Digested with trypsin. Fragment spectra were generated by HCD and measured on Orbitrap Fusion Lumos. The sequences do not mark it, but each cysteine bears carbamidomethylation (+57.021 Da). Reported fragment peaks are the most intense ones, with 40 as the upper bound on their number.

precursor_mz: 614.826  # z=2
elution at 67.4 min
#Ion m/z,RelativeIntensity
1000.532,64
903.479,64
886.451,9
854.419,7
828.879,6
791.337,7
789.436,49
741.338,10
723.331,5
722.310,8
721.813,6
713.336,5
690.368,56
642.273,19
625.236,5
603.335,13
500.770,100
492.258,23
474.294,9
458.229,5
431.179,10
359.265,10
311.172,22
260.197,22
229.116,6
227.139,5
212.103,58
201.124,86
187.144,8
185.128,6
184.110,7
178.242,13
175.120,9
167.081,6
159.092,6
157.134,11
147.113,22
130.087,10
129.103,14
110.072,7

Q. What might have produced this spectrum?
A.
1. DIPNVSEDVLK | 99%

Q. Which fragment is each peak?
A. 500.770 y9(2+); 201.124 a2; 903.479 y8; 1000.532 y9; 212.103 int. PN; 690.368 y6; 789.436 y7; 492.258 y9-17(2+); 260.197 y2; 311.172 int. PNV; 147.113 y1; 642.273 int. PNVSED; 129.103 y1-18; 603.335 y5; 359.265 y3; 130.087 y1-17; 431.179 int. VSED; 886.451 y8-17; 474.294 y4; 184.110 int. PN-28; 229.116 b2

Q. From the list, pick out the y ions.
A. y1, y2, y3, y4, y5, y6, y7, y8 and y9.

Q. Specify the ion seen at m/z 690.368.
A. m/z 690.368 = y6; the last 6 residues (SEDVLK), charge 1+.